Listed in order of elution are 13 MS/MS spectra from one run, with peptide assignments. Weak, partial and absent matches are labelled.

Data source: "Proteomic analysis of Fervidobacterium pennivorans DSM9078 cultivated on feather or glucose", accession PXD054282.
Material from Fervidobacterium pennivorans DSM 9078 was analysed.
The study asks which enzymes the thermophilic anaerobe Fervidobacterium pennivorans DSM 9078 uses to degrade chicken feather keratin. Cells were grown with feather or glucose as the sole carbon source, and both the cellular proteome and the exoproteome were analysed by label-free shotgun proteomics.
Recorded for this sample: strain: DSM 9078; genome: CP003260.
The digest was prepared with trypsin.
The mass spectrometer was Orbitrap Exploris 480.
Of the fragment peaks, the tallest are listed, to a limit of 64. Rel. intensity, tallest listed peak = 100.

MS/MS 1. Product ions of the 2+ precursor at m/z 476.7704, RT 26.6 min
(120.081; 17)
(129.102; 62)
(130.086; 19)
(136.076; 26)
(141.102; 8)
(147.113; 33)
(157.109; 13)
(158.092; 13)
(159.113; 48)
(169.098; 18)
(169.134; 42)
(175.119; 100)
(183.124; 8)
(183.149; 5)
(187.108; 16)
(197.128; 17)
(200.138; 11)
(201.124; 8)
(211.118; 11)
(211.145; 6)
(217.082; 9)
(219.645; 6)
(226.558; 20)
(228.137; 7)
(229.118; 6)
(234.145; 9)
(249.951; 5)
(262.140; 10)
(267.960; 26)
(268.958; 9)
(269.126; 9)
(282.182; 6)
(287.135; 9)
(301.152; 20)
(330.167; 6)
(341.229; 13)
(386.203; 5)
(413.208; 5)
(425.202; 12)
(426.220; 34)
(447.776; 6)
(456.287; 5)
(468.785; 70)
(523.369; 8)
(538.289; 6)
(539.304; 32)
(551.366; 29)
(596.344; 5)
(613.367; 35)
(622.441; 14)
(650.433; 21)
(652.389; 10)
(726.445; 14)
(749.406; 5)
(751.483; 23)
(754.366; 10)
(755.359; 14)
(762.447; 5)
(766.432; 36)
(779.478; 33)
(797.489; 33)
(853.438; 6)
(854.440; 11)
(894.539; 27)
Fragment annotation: {"y1 +R": 175.119, "y4 +GGH": 426.220, "y5 +L": 539.304, "y6 +L": 652.389, "y7 +N": 766.432, "b2 +SV": 187.108, "b3 +N": 301.152, "y1-H2O": 157.109, "y1-NH3": 158.092, "y7-NH3": 749.406, "b2-H2O": 169.098, "a2": 159.113}
Likeliest peptide: SVNLLGGHR
P(correct): 0.99
Other candidates: none close
Formula: C40H69N15O12 | Monoisotopic mass: 951.5250 Da | Precursor error: +1.3 ppm | Precursor neutral mass: 951.526 Da

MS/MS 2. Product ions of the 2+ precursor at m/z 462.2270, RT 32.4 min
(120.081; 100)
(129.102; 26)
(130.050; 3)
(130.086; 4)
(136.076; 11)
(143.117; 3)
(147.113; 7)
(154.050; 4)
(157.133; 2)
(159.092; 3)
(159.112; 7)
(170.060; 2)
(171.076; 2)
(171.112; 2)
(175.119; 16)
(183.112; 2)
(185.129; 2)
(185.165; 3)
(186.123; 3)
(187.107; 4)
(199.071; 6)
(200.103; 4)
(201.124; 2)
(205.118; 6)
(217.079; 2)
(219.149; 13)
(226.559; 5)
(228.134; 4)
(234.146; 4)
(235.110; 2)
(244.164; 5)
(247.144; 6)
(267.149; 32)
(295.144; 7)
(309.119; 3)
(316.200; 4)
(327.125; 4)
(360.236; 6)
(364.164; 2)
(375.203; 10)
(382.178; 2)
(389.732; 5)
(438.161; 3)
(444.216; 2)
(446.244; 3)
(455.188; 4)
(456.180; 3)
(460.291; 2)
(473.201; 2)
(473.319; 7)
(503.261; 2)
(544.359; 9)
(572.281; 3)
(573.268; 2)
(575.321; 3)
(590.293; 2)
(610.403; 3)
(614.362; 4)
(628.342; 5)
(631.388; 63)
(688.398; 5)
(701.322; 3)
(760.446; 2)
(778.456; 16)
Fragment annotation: {"y2 +VS": 205.118, "b2 +FV": 247.144, "b3 +Q": 375.203, "b4 +A": 446.244, "b5 +G": 503.261, "b6 +S": 590.293, "y2-H2O": 187.107, "b6-H2O": 572.281, "b6-NH3": 573.268, "b7-H2O": 701.322, "a2": 219.149, "imm. F": 120.081}
Likeliest peptide: FVQAGSEVS
P(correct): 0.80
Other candidates: none close
Precursor neutral mass: 922.439 Da

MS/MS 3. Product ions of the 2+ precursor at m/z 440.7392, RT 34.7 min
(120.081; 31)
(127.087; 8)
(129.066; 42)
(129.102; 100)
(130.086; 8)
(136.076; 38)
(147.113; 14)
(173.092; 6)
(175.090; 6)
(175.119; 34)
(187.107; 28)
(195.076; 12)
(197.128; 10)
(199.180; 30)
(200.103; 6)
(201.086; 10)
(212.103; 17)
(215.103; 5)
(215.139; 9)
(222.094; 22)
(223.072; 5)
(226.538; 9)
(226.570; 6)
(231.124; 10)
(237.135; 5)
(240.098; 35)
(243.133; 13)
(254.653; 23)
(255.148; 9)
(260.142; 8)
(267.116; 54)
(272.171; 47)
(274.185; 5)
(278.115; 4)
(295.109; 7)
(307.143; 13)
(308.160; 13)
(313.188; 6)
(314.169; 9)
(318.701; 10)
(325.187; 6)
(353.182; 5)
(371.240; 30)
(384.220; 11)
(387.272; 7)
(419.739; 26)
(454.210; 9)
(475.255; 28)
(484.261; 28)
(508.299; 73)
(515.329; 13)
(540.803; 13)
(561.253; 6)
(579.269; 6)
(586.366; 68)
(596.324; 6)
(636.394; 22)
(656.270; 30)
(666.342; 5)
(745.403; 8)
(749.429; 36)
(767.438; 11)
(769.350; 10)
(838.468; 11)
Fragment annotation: {"y1 +R": 175.119, "y2 +V": 274.185, "y3 +I": 387.272, "y4 +Q": 515.329, "y5 +A": 586.366, "y6 +Y": 749.429, "b2 +MY": 295.109, "a2": 267.116, "int. AQI": 313.188, "imm. Y": 136.076}
Likeliest peptide: MYAQIVR
P(correct): 0.99
Other candidates: none close
Formula: C39H65N11O10S | Monoisotopic mass: 879.4637 Da | Precursor error: +0.2 ppm | Precursor neutral mass: 879.464 Da

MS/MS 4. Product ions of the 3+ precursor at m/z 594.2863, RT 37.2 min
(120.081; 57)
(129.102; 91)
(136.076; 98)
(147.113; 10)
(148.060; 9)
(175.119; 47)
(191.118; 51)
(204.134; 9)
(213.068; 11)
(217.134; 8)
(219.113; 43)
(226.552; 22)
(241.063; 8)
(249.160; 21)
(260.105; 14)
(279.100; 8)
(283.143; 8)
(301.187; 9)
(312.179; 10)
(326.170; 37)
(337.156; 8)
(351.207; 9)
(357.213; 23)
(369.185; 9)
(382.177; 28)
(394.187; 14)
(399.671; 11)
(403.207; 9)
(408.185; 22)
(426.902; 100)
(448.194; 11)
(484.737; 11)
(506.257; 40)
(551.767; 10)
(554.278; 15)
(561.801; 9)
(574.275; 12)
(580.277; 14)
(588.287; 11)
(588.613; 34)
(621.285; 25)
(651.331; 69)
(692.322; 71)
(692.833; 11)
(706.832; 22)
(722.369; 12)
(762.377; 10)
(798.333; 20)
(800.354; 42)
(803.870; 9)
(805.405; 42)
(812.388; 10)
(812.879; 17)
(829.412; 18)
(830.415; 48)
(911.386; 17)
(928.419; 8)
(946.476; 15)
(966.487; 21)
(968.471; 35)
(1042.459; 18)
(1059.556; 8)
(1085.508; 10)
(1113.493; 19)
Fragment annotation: {"y1 +R": 175.119, "y5": 554.278, "y6 +P": 651.331, "y6^2": 326.170, "y7 +A": 722.369, "y9 +PF": 966.487, "y10^2 +R": 561.801, "b2 +C(pyrocam)P": 241.063, "b6^2": 408.185, "b12^2": 706.832, "b14^2 +HG": 803.870, "y13-NH3^2": 762.377, "b6-NH3": 798.333, "b6-NH3^2": 399.671, "b7-NH3^2": 448.194, "b8-NH3": 1042.459, "b9-NH3": 1113.493, "a2": 213.068, "parent-H2O^3": 588.287, "parent-NH3^3": 588.613, "imm. F": 120.081}
Likeliest peptide: C(pyrocam)PFDRRPFAPGQHGR
P(correct): 0.70
Other candidates: none close
Precursor neutral mass: 1779.837 Da

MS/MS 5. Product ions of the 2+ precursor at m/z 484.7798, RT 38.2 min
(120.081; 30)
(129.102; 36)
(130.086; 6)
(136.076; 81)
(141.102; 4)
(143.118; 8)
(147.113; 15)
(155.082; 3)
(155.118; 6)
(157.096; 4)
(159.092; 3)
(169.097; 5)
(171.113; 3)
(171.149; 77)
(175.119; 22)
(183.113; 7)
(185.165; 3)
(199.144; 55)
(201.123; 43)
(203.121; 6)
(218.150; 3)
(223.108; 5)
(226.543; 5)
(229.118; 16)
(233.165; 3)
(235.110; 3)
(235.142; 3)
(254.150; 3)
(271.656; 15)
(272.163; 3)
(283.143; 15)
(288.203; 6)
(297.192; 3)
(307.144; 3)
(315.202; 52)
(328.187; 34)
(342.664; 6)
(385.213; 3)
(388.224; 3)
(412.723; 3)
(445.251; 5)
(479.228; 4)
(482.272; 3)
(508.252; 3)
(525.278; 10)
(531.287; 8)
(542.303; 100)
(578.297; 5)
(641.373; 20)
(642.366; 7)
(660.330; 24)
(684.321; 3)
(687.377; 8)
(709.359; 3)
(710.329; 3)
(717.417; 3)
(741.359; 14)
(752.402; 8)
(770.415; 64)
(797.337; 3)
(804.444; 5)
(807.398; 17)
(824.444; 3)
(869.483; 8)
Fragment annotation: {"y1 +R": 175.119, "y4 +GVN": 445.251, "y5 +P": 542.303, "y5^2": 271.656, "y6 +V": 641.373, "y7 +E": 770.415, "y8 +V": 869.483, "b2 +VV": 199.144, "b3 +E": 328.187, "y5-NH3": 525.278, "y7-H2O": 752.402, "a2": 171.149, "int. GV-CO": 129.102, "int. PG": 155.082, "int. GV": 157.096, "int. VE-CO": 201.123, "int. VE": 229.118, "int. VPG": 254.150}
Likeliest peptide: VVEVPGVNR
P(correct): 0.99
Other candidates: none close
Formula: C42H73N13O13 | Monoisotopic mass: 967.5451 Da | Precursor error: -0.0 ppm | Precursor neutral mass: 967.545 Da

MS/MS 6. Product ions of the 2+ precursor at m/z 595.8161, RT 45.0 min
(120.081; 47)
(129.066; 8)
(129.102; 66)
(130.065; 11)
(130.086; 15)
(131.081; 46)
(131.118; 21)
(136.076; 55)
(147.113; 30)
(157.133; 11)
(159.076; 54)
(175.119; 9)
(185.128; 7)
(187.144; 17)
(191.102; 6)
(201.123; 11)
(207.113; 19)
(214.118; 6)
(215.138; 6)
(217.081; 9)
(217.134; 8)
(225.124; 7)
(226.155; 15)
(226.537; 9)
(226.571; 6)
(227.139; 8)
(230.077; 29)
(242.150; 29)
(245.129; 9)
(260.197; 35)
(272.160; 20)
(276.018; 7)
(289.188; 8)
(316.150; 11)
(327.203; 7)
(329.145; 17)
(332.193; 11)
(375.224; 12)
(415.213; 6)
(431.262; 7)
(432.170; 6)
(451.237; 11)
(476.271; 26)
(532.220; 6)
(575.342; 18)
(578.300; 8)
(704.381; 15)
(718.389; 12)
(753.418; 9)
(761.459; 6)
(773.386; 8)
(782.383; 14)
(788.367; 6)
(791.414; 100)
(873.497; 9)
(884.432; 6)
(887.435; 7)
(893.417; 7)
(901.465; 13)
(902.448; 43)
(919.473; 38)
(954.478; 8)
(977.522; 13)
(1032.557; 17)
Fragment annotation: {"y1 +K": 147.113, "y2 +L": 260.197, "y3 +D": 375.224, "y4 +T": 476.271, "y5 +V": 575.342, "y6 +E": 704.381, "y7 +S": 791.414, "y8 +Q": 919.473, "y9 +L": 1032.557, "b2 +SA": 159.076, "b3 +L": 272.160, "y1-H2O": 129.102, "y1-NH3": 130.086, "y8-H2O": 901.465, "y8-NH3": 902.448, "y8-H2O^2": 451.237, "a2": 131.081, "int. AL-CO": 157.133, "int. AL": 185.128, "int. VT": 201.123, "int. SE": 217.081, "int. LQ": 242.150, "int. SEV": 316.150}
Likeliest peptide: SALQSEVTDLK
P(correct): 0.99
Other candidates: none close
Formula: C50H87N13O20 | Monoisotopic mass: 1189.6190 Da | Precursor error: -1.2 ppm | Precursor neutral mass: 1189.618 Da

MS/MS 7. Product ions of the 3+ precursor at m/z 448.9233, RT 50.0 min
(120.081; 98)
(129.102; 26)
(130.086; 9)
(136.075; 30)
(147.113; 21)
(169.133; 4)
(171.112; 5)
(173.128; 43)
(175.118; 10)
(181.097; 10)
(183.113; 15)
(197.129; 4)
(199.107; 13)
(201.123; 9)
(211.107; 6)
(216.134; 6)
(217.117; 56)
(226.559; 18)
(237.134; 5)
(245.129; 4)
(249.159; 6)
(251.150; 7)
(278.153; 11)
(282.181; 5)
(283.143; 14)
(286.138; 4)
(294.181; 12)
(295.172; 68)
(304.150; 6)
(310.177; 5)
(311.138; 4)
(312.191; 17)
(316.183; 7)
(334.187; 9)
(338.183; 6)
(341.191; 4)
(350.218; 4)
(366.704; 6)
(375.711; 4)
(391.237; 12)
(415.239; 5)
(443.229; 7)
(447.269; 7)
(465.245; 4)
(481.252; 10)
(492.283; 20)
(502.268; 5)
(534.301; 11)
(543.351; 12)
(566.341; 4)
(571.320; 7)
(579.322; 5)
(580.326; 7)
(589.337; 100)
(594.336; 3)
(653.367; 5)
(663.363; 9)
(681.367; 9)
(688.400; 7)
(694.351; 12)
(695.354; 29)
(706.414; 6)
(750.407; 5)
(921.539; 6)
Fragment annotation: {"y1 +K": 147.113, "y5": 543.351, "y6 +Y": 706.414, "y8 +SK": 921.539, "b2 +FY": 311.138, "y1-H2O": 129.102, "y1-NH3": 130.086, "y6-H2O": 688.400, "a2": 283.143, "int. YISK": 492.283, "imm. F": 120.081, "imm. Y": 136.075}
Likeliest peptide: FYISKYPVTVK
P(correct): 0.80
Other candidates: none close
Precursor neutral mass: 1343.748 Da

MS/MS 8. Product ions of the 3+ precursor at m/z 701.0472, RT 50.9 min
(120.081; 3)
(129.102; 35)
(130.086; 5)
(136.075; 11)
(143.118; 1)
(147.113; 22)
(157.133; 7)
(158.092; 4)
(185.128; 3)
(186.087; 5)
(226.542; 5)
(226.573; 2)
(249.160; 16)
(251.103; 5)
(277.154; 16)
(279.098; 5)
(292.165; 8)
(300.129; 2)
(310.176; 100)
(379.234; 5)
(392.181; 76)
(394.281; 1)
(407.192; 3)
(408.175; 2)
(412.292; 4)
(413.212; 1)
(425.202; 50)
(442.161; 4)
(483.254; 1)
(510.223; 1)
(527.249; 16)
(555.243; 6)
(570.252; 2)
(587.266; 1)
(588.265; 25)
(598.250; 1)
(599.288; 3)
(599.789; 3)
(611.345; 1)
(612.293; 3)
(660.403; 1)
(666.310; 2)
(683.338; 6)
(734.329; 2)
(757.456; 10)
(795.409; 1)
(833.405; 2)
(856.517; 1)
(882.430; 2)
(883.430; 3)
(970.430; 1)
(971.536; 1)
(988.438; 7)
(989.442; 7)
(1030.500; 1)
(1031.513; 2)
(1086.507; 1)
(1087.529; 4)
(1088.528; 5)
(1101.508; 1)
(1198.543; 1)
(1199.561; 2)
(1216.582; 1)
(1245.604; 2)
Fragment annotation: {"y1 +K": 147.113, "y6": 660.403, "y7 +P": 757.456, "y7^2": 379.234, "y8 +V": 856.517, "b2 +NA": 186.087, "b3 +N": 300.129, "b4 +L": 413.212, "b9": 1031.513, "b11 +VD": 1245.604, "y1-H2O": 129.102, "y1-NH3": 130.086, "a2": 158.092, "imm. F": 120.081}
Likeliest peptide: NANLVFKDQ(deam)VDVPASNLKK
P(correct): 0.85
Other candidates: none close
Formula: C93H153N25O30 | Monoisotopic mass: 2100.1215 Da | Precursor error: -0.8 ppm | Precursor neutral mass: 2100.120 Da

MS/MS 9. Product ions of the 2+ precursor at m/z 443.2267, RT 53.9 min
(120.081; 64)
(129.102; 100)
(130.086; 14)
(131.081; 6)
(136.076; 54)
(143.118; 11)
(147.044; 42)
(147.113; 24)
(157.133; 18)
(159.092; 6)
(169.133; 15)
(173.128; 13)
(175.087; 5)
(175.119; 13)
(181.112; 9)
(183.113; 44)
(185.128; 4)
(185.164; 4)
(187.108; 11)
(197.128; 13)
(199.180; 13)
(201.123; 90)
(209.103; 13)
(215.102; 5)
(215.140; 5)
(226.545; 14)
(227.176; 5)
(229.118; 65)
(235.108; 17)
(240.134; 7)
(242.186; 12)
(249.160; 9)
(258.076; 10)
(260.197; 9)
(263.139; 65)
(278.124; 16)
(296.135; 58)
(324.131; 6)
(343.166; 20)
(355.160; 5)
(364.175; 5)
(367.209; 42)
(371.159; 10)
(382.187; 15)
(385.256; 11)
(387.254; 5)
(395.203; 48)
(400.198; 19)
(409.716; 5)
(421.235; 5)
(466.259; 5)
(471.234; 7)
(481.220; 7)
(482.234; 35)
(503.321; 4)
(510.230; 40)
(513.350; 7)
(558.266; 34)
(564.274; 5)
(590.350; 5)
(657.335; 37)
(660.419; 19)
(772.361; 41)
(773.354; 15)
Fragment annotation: {"y2 +PF": 263.139, "y3 +H": 400.198, "y4 +A": 471.234, "y5 +S": 558.266, "y6 +V": 657.335, "y7 +D": 772.361, "b2 +LD": 229.118, "y3-H2O": 382.187, "a2": 201.123, "int. SAH-H2O": 278.124, "int. SAH": 296.135, "int. VSAH": 395.203, "imm. F": 120.081}
Likeliest peptide: LDVSAHPF
P(correct): 0.99
Other candidates: none close
Formula: C41H60N10O12 | Monoisotopic mass: 884.4392 Da | Precursor error: -0.4 ppm | Precursor neutral mass: 884.439 Da

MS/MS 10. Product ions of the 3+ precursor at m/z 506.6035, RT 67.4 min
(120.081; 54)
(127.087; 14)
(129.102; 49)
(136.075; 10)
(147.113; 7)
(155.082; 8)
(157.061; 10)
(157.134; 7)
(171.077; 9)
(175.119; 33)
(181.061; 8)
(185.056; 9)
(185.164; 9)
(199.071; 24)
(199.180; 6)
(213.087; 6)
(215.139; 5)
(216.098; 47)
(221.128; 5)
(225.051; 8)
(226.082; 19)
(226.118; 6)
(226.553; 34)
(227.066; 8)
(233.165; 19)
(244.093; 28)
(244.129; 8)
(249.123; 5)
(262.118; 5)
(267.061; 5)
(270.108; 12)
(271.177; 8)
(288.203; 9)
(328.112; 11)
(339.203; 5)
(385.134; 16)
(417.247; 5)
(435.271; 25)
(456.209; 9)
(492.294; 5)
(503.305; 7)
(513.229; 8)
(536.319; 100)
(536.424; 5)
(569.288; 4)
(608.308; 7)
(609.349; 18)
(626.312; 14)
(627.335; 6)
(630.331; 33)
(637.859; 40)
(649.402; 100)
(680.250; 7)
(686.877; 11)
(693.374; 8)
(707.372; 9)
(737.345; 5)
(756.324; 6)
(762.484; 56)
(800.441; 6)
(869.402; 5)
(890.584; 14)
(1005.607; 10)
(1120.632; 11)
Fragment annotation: {"y1 +R": 175.119, "y2 +L": 288.203, "y3 +F": 435.271, "y4 +T": 536.319, "y5 +I": 649.402, "y6 +I": 762.484, "y7 +K": 890.584, "y8 +D": 1005.607, "y8^2": 503.305, "y9 +D": 1120.632, "y10^2 +P": 609.349, "y11^2 +G": 637.859, "b2 +NE": 244.093, "b8": 869.402, "y2-NH3": 271.177, "y12-H2O^2": 693.374, "b2-H2O": 226.082, "b2-NH3": 227.066, "a2": 216.098, "int. GP-CO": 127.087, "int. GP": 155.082, "int. PD": 213.087, "int. IT": 215.139, "int. TF-CO": 221.128, "int. DK": 244.129, "int. TF": 249.123, "int. GPD": 270.108, "int. PDD": 328.112, "int. GPDD": 385.134, "int. PDDK": 456.209, "imm. F": 120.081}
Likeliest peptide: NEGPDDKIITFLR
P(correct): 0.99
Other candidates: none close
Formula: C67H108N18O22 | Monoisotopic mass: 1516.7886 Da | Precursor error: +0.1 ppm | Precursor neutral mass: 1516.789 Da

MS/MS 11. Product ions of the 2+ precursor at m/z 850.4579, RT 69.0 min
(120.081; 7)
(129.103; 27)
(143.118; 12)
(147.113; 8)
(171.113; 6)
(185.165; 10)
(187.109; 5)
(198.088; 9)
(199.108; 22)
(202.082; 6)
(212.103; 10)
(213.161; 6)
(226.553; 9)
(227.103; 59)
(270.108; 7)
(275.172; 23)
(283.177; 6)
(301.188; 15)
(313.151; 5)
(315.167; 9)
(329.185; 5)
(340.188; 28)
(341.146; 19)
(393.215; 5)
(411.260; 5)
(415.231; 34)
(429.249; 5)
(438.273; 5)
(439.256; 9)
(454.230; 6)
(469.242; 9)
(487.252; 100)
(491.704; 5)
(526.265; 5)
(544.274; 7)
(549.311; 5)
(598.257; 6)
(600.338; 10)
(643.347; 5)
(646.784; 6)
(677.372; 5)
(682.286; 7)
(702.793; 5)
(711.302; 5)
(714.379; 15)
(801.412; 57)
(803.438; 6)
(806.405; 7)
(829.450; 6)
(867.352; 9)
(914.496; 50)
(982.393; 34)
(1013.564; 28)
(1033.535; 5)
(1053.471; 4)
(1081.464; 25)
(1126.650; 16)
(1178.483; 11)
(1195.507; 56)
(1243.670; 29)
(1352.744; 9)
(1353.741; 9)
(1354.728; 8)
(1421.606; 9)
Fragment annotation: {"y1 +K": 147.113, "y4 +PGN": 415.231, "y5 +E": 544.274, "y6 +V": 643.347, "y7 +Y": 806.405, "y9 +NL": 1033.535, "y11 +PI": 1243.670, "b4": 329.185, "y1-H2O": 129.103, "y5-H2O": 526.265, "b3-H2O": 198.088, "a4": 301.188}
Likeliest peptide: GTGIQPINLYVEPGNK
P(correct): 0.90
Other candidates: none close
Formula: C76H122N20O24 | Monoisotopic mass: 1698.8941 Da | Precursor error: +4.2 ppm | Precursor neutral mass: 1698.901 Da

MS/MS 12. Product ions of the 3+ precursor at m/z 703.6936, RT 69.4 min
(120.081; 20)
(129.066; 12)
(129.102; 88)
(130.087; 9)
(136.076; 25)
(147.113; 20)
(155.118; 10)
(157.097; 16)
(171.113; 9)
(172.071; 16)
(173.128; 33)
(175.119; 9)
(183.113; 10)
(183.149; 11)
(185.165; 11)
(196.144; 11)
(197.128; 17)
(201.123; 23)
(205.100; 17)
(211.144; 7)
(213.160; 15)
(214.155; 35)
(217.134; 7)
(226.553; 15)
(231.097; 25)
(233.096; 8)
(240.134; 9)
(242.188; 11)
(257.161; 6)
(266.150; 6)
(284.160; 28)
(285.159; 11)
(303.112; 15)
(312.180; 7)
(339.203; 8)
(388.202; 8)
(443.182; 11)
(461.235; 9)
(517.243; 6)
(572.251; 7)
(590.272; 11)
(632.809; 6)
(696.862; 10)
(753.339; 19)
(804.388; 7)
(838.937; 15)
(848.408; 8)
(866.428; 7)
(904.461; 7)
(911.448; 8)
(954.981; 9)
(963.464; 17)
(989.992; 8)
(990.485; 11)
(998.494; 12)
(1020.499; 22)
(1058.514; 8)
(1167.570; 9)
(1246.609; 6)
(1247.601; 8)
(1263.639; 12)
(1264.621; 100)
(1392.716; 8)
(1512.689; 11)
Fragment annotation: {"y1 +K": 147.113, "y4 +N(deam)AQ": 461.235, "y5 +E": 590.272, "y6 +Y": 753.339, "y7 +L": 866.428, "y9 +GP": 1020.499, "y10 +F": 1167.570, "y11 +P": 1264.621, "y11^2": 632.809, "y12 +K": 1392.716, "y12^2": 696.862, "y15^2 +GNL": 838.937, "y16^2 +M": 904.461, "y17^2 +T": 954.981, "y18^2 +S": 998.494, "b2 +LS": 201.123, "y1-H2O": 129.102, "y1-NH3": 130.087, "y2-H2O": 257.161, "y7-H2O": 848.408, "y11-H2O": 1246.609, "y11-NH3": 1247.601, "y18-NH3^2": 989.992, "b2-H2O": 183.113, "b3-H2O": 284.160, "a2": 173.128, "int. GN": 172.071, "int. PL-CO": 183.149, "int. TM-CO": 205.100, "int. PL": 211.144, "int. TM": 233.096, "int. LK": 242.188, "int. MGN": 303.112, "imm. F": 120.081, "imm. Y": 136.076, "y18-NH3^2 13C": 990.485}
Likeliest peptide: LSTMGNLKPFGPLYEN(deam)AQK
P(correct): 0.75
Other candidates: LSTMGNLKPFGPLYENAQ(deam)K 0.20
These differ only in where the modification sits.
Precursor neutral mass: 2108.059 Da

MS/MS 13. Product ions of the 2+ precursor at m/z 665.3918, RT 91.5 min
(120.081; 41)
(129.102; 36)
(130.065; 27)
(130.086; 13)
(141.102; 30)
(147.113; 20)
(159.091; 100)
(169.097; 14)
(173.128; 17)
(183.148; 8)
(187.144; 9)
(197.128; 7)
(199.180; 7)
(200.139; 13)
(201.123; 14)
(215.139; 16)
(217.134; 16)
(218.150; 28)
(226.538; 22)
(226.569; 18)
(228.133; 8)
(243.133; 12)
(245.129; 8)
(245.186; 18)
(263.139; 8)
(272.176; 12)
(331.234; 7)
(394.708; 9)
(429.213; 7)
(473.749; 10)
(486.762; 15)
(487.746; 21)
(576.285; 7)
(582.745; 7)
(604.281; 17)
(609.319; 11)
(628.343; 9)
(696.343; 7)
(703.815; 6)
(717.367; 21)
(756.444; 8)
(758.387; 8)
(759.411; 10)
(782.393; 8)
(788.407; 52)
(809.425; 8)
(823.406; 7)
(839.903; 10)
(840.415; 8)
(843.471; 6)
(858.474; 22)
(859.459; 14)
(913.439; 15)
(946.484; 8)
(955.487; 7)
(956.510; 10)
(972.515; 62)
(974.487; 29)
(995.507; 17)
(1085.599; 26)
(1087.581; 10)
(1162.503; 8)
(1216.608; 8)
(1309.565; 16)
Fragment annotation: {"y2 +IL": 245.186, "b2 +LT": 215.139, "b7": 759.411, "b8 +V": 858.474, "b9 +N": 972.515, "b9^2": 486.762, "b10 +I": 1085.599, "b2-H2O": 197.128, "b9-NH3": 955.487, "a2": 187.144, "int. PFGVNI": 628.343, "imm. F": 120.081}
Likeliest peptide: LTDKPFGVNIIL
P(correct): 0.80
Other candidates: none close
Precursor neutral mass: 1328.769 Da